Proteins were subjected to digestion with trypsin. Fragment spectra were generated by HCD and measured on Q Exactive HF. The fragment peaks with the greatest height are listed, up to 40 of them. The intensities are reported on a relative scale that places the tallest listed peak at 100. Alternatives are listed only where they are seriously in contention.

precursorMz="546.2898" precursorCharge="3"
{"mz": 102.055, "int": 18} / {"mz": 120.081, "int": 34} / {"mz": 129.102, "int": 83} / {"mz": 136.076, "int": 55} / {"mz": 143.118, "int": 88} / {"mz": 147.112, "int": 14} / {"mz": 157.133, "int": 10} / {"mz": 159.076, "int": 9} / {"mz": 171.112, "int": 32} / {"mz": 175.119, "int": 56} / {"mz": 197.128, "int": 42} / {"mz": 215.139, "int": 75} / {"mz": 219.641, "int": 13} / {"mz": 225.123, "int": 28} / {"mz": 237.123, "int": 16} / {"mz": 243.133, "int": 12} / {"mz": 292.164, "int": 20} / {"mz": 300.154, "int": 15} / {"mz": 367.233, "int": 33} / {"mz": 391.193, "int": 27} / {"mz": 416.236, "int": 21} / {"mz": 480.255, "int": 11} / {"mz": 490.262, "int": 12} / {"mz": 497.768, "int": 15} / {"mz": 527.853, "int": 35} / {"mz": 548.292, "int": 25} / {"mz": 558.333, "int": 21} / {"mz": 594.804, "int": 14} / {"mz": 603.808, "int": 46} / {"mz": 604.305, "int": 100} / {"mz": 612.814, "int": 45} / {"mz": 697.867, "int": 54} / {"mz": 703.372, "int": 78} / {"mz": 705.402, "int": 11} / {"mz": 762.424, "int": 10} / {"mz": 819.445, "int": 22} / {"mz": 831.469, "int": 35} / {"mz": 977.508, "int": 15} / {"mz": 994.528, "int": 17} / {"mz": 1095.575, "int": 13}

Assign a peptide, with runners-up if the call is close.
ELGIETYKVNVSER, 99%

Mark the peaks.
a1 102.055, imm(Y) 136.076, y1 175.119, a2 215.139, b2-H2O 225.123, y4-NH3^2 237.123, b2 243.133, internal-YK 292.164, b3 300.154, y3 391.193, y7^2 416.236, y4 490.262, y8^2 497.768, y9^2 548.292, y10-H2O^2 603.808, y5 604.305, y10^2 612.814, y12^2 697.867, y6 703.372, y7 831.469, y8-NH3 977.508, y8 994.528, y9 1095.575
Probable second peptide in the scan: LGTGGFGNVIR, 2+, precursor 545.80. Ions: b2 171.112, y5 558.333, y6 705.402, y7 762.424, y8 819.445